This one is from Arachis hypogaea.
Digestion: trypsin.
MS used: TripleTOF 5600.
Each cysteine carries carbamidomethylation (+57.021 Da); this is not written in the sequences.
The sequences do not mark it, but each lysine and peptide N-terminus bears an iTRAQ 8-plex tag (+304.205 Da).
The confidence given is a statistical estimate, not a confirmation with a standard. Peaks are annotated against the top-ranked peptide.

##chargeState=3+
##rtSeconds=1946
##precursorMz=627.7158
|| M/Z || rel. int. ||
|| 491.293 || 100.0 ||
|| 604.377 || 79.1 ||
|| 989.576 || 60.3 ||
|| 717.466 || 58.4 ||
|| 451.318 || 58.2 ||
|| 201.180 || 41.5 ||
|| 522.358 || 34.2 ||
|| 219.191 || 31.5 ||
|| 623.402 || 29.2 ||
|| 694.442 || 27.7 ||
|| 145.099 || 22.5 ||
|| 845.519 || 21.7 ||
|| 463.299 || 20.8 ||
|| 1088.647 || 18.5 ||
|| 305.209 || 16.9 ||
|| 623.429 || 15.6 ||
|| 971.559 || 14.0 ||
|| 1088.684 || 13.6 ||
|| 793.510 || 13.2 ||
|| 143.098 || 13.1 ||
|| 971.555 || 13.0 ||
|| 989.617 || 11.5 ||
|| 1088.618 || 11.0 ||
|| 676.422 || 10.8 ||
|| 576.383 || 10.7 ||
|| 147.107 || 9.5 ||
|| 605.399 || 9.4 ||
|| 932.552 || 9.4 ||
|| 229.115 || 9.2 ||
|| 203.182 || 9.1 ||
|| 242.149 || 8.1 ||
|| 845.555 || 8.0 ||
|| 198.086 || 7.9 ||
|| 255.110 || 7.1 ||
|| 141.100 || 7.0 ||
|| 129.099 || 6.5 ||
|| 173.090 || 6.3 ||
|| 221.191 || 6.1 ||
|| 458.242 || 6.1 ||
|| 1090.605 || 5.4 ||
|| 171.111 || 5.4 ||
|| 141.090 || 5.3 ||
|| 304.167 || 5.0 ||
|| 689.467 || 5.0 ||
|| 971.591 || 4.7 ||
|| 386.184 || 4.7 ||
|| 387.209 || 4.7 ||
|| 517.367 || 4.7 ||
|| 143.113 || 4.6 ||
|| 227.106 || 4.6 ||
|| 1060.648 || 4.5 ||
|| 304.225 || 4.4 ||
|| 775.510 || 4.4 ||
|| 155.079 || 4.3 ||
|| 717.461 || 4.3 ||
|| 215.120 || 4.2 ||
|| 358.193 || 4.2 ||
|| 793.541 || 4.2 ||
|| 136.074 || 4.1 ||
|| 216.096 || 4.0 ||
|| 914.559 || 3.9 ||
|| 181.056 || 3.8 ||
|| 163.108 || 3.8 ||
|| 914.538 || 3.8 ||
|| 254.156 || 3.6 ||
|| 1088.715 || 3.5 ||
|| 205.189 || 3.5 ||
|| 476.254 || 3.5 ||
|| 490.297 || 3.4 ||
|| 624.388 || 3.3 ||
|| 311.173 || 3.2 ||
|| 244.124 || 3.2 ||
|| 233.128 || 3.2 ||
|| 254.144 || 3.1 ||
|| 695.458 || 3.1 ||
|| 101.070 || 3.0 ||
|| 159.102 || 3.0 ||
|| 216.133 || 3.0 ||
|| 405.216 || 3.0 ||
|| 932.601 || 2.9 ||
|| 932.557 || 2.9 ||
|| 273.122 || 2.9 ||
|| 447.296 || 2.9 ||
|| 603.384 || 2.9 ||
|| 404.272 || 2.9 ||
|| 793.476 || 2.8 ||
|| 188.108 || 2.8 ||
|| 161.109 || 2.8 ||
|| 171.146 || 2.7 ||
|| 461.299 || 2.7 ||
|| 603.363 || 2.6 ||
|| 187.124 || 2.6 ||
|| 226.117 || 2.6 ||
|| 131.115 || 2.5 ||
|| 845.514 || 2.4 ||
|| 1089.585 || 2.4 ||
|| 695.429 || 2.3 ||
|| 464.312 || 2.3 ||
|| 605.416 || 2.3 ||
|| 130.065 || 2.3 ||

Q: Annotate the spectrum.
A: {"451.318": "y(1) +K", "522.358": "y(2) +A", "623.402": "y(3) +T", "694.442": "y(4) +A", "793.510": "y(5) +V", "491.293": "b(1) +W", "604.377": "b(2) +I", "717.461": "b(3) +L", "845.519": "b(4) +Q", "932.552": "b(5) +S", "989.576": "b(6) +G", "1088.647": "b(7) +V", "605.399": "y(3)-18", "914.538": "b(5)-18", "971.559": "b(6)-18", "463.299": "a(1)", "576.383": "a(2)", "689.467": "a(3)", "1060.648": "a(7)", "171.111": "internal-VA", "173.090": "internal-AT", "242.149": "internal-LQ", "255.110": "internal-QSG-18", "273.122": "internal-QSG", "101.070": "Imm-Q"}

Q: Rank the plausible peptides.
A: {"WILQSGVVATAK": "firm, 99%"}

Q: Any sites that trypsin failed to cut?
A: No site was missed.

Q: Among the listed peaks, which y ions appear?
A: y1, y2, y3, y4 and y5.